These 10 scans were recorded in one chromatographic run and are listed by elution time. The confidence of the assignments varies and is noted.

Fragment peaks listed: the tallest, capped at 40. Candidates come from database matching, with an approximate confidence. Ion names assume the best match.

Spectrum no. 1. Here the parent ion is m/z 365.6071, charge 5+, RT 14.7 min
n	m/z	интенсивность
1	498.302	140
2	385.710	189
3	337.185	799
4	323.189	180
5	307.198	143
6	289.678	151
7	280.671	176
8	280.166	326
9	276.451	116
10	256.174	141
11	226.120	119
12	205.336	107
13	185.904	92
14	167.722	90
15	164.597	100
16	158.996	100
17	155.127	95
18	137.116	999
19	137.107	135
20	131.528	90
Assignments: 155.13 = y1 +K[Label:13C(6)15N(2)], 256.17 = y2 +T, 289.68 = y5^2 +GK[Label:13C(6)15N(2)]E, 280.17 = b4^2, 337.19 = b5^2 +N, 385.71 = b6^2 +P, 137.12 = y1-H2O, 280.67 = y5-H2O^2, 226.12 = int. PQ
Likeliest peptide: R[Label:13C(6)15N(4)]R[Label:13C(6)15N(4)]PENPK[Label:13C(6)15N(2)]PQDGK[Label:13C(6)15N(2)]ETK[Label:13C(6)15N(2)]
Confidence: 0.85

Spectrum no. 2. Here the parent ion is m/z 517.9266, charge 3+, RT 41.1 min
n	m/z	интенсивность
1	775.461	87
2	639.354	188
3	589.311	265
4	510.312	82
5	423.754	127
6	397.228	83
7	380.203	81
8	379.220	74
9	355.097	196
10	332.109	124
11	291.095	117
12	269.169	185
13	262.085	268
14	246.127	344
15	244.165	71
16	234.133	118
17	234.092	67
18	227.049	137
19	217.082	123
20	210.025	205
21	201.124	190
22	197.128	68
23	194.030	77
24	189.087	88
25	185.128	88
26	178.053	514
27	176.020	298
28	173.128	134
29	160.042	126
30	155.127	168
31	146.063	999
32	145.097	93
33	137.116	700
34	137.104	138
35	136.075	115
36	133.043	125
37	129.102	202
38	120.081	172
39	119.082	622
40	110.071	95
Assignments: 155.13 = y1 +K[Label:13C(6)15N(2)], 269.17 = y2 +N, 397.23 = y3 +Q, 510.31 = y4 +I, 639.35 = y5 +E, 775.46 = y6 +K[Label:13C(6)15N(2)], 423.75 = y7^2 +A, 589.31 = y10^2 +SED, 262.09 = b2 +TC[Carbamidomethyl], 137.12 = y1-H2O, 379.22 = y3-H2O, 380.20 = y3-NH3, 234.09 = a2, 332.11 = int. SED, 133.04 = immonium C(cam)
Likeliest peptide: TC[Carbamidomethyl]LSEDAK[Label:13C(6)15N(2)]EIQNK[Label:13C(6)15N(2)]
Confidence: 0.99

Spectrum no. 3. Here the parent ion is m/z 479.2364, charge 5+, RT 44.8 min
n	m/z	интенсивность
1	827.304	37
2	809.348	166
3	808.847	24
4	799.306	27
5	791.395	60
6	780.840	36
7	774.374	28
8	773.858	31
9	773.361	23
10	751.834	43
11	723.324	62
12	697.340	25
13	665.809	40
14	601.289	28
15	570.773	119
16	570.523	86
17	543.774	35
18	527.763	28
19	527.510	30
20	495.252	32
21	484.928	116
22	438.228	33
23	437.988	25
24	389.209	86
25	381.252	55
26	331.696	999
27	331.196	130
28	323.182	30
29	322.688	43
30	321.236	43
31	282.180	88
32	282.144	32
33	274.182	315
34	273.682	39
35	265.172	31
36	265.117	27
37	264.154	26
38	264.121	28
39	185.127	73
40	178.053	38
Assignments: 185.13 = y1 +R[Label:13C(6)15N(4)], 282.18 = y2 +P, 381.25 = y3 +V, 274.18 = y4^2 +R[Label:13C(6)15N(4)], 331.70 = y5^2 +D, 389.21 = y6^2 +D, 495.25 = y8^2 +PD, 484.93 = y12^3, 322.69 = y5-H2O^2, 323.18 = y5-NH3^2, 282.14 = int. DR[Label:13C(6)15N(4)]
Likeliest peptide: LGDDEDR[Label:13C(6)15N(4)]EPSLR[Label:13C(6)15N(4)]PDDDR[Label:13C(6)15N(4)]VPR[Label:13C(6)15N(4)]
Confidence: 0.90

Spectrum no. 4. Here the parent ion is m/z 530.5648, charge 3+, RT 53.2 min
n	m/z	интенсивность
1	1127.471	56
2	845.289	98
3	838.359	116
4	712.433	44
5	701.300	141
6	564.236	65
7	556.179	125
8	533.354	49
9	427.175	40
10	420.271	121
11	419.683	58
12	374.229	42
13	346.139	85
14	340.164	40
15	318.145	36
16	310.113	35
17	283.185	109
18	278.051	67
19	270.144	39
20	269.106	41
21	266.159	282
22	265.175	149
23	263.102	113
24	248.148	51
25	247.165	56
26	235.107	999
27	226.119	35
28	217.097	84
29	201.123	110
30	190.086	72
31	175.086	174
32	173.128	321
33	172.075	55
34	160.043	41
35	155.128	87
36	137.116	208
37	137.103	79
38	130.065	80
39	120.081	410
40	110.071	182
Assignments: 155.13 = y1 +K[Label:13C(6)15N(2)], 283.19 = y2 +Q, 701.30 = y6, 838.36 = y7 +H, 419.68 = y7^2, 1127.47 = y10 +SAM, 564.24 = y10^2, 263.10 = b2 +DF, 137.12 = y1-H2O, 265.18 = y2-H2O, 266.16 = y2-NH3, 346.14 = b3-H2O, 235.11 = a2, 173.13 = int. TV-CO, 201.12 = int. TV, 269.11 = int. MH, 310.11 = int. HGD, 427.18 = int. SAMH, 110.07 = immonium H, 120.08 = immonium F
Likeliest peptide: DFTVSAMHGDMDQK[Label:13C(6)15N(2)]
Confidence: 0.90

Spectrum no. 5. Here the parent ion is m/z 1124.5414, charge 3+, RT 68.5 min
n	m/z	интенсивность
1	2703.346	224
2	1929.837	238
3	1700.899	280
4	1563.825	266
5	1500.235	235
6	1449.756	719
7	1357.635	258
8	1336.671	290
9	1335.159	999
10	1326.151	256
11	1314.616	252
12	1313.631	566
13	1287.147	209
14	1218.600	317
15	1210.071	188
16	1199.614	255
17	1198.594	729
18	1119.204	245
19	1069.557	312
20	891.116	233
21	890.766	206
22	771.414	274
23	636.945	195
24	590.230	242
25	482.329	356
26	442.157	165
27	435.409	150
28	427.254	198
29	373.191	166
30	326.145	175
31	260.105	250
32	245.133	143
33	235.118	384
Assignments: 427.25 = y3 +IER[Label:13C(6)15N(4)], 771.41 = y6 +C[Carbamidomethyl]AI, 1069.56 = y9 +AQV, 1198.59 = y10 +E, 1313.63 = y11 +D, 1449.76 = y12 +K[Label:13C(6)15N(2)], 1335.16 = y22^2, 1500.24 = y25^2 +NTD, 245.13 = b2 +IM, 373.19 = b3 +Q, 1326.15 = y22-H2O^2, 235.12 = int. PH, 260.11 = int. MQ
Likeliest peptide: IMQNTDPHSQEYVEHLK[Label:13C(6)15N(2)]DEAQVC[Carbamidomethyl]AIIER[Label:13C(6)15N(4)]
Confidence: 0.90

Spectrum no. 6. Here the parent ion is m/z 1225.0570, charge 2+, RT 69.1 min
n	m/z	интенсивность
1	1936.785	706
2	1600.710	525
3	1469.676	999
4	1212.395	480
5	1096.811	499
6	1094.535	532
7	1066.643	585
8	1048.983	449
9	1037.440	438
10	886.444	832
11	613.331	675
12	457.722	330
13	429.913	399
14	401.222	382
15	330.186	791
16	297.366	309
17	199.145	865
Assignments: 613.33 = y6, 886.44 = y8 +C[Carbamidomethyl]I, 1094.54 = y10 +HA, 1469.68 = y14, 1600.71 = y15 +M, 199.15 = b2 +VV, 330.19 = b3 +M, 401.22 = b4 +A
Likeliest peptide: VVMALGDYMGASC[Carbamidomethyl]HAC[Carbamidomethyl]IGGTNVR[Label:13C(6)15N(4)]
Confidence: 0.90

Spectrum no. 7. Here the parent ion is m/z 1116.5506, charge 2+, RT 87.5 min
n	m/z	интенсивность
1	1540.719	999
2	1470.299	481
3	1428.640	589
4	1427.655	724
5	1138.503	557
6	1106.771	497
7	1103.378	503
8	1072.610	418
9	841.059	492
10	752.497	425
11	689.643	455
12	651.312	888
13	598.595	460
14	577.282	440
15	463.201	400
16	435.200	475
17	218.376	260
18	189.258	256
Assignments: 651.31 = y5, 1138.50 = y10, 1427.66 = y13 +TTS, 1540.72 = y14 +L, 463.20 = b4-NH3
Likeliest peptide: QFGFIVLTTSAGIMDHEEAR[Label:13C(6)15N(4)]
Confidence: 0.60

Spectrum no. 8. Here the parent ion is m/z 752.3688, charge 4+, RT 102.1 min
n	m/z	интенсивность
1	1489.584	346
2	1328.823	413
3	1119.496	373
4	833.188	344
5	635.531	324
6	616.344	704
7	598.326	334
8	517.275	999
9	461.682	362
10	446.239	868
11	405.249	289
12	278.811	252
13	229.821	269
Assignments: 446.24 = y4, 517.28 = y5 +A, 616.34 = y6 +V
Likeliest peptide: ITAFVPNDGC[Carbamidomethyl]LNFIEENDEVLVAGFGR[Label:13C(6)15N(4)]
Confidence: 0.60

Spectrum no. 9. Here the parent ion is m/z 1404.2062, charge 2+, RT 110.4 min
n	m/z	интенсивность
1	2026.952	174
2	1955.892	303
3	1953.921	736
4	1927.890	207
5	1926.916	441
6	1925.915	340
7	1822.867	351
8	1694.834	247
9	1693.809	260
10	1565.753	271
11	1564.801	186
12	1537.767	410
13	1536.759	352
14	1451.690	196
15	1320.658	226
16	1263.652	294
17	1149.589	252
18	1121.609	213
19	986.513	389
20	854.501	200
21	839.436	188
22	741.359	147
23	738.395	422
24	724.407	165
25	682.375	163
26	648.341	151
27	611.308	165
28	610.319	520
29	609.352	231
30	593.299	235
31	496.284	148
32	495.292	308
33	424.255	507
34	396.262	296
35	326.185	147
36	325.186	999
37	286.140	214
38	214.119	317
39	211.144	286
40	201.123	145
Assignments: 854.50 = y8, 496.28 = b4, 609.35 = b5 +I, 738.40 = b6 +E, 839.44 = b7 +T, 986.51 = b8 +F, 1149.59 = b9 +Y, 1451.69 = b12 +NTS, 1564.80 = b13 +I, 1693.81 = b14 +E, 1822.87 = b15 +E, 1953.92 = b16 +M, 1925.92 = a16, 286.14 = int. VAD, 325.19 = int. PLN, 424.26 = int. PLNV, 495.29 = int. PLNVA, 610.32 = int. PLNVAD, 1926.92 = a16 iso1
Likeliest peptide: TLR[Label:13C(6)15N(4)]DIETFYNTSIEEMPLNVADLI
Confidence: 0.90

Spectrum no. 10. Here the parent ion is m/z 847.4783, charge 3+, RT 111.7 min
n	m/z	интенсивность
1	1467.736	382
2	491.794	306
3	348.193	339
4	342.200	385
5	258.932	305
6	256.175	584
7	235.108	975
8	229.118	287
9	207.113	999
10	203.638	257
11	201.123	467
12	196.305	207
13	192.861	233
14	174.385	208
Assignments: 256.18 = y2 +TK[Label:13C(6)15N(2)], 235.11 = b2 +SF, 348.19 = b3 +L, 207.11 = a2, 201.12 = int. SL, 229.12 = int. LD, 342.20 = int. LLD
Likeliest peptide: SFLLDLLNATGK[Label:13C(6)15N(2)]DSLTLVFVETK[Label:13C(6)15N(2)]
Confidence: 0.60

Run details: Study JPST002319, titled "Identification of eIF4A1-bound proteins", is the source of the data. The sample was taken from Homo sapiens. Recorded for this sample: strain: HEK293; material: cells; extract: streptavidin pulldown; silac mix: light naive cells vs heavy SBP-tagged eIF4A1-expressing cells. The digestion used trypsin. Recorded on Q Exactive.